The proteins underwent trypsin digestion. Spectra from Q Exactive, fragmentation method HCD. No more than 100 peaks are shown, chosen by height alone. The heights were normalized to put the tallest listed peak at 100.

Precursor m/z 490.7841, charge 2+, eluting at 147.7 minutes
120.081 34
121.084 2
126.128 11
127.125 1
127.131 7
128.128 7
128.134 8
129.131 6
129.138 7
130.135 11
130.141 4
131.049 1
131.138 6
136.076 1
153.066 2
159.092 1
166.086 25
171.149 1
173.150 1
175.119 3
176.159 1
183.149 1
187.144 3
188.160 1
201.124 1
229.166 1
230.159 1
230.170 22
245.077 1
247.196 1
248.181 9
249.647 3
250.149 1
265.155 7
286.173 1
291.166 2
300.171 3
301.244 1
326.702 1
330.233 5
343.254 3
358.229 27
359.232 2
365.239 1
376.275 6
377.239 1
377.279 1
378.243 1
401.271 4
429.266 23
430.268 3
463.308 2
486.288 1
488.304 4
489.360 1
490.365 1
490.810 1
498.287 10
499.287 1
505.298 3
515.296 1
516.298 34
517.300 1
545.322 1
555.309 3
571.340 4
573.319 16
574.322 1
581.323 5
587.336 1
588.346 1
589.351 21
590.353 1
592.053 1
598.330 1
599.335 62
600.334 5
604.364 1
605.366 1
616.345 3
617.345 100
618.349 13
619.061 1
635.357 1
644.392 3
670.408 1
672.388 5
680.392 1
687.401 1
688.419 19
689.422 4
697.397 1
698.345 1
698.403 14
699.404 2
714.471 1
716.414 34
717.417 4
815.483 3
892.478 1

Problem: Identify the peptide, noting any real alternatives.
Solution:
#1 [TMT6plex]-QASTVVF (confidence 98%)

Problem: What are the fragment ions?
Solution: b4 = 617.35, b4-H2O = 599.34, b3 = 516.30, b5 = 716.41, imm(F) = 120.08, b1 = 358.23, y1 = 166.09, b2 = 429.27, whole tag = 230.17, a4 = 589.35, a5 = 688.42, b5-H2O = 698.40, b4+i = 618.35, reporter = 126.13, reporter = 130.14, b3-H2O = 498.29, reporter = 128.13, y2 = 265.16, reporter = 129.14, reporter = 128.13, reporter = 127.13, reporter = 129.13, reporter = 131.14, a1 = 330.23, b4-H2O+i = 600.33, reporter = 130.14, b5+i = 717.42, a2 = 401.27, a5+i = 689.42, a3 = 488.30, b2+i = 430.27, b6 = 815.48, imm(F)+i = 121.08, b5-H2O+i = 699.40, b1+i = 359.23, reporter = 127.13, int(TV) = 201.12, b3+i = 517.30, a4+i = 590.35, b3-H2O+i = 499.29

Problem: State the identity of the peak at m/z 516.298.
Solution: That peak, m/z 516.298, is b3: the first 3 residues (QAS), charge 1+.

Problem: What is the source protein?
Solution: E3 UFM1-protein ligase 1 (UFL1, O94874), residues 352 to 358.

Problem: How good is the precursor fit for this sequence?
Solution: Theoretical m/z = 490.7843, thus error = -0.5 ppm.

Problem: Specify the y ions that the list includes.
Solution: y1 and y2.